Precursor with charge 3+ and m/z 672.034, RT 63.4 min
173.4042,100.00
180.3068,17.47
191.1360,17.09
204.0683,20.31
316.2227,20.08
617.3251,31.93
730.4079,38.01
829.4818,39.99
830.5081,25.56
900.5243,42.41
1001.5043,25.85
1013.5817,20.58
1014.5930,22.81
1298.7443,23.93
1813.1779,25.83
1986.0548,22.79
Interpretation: VDDGYAAPLVIAVIEELAR (prob. 90%)
PTMs: none | Formula: C91H148N22O29 | Theoretical neutral mass: 2013.0783 Da | Explained intensity: 45% | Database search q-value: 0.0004 | Taxon: Ferrimicrobium acidiphilum | Measured neutral mass: 2013.080 Da | Order not shown by the fragments: V1-V10, E15-R19
What each peak is:
173.4042,100.00 [?]
180.3068,17.47 [?]
191.1360,17.09 [?]
204.0683,20.31 [?]
316.2227,20.08 [?]
617.3251,31.93 [y5]
730.4079,38.01 [y6]
829.4818,39.99 [y7]
830.5081,25.56 [?]
900.5243,42.41 [y8]
1001.5043,25.85 [b10]
1013.5817,20.58 [y9]
1014.5930,22.81 [y9 isotope]
1298.7443,23.93 [?]
1813.1779,25.83 [?]
1986.0548,22.79 [?]

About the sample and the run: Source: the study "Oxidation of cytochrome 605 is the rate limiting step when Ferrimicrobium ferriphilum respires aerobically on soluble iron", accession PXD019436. The origin of the sample is Ferrimicrobium acidiphilum DSM 19497. Sample details: strain: DSM 19497; material: cells. The peptides result from digestion with trypsin. Note that the data were acquired on Orbitrap Fusion with HCD fragmentation.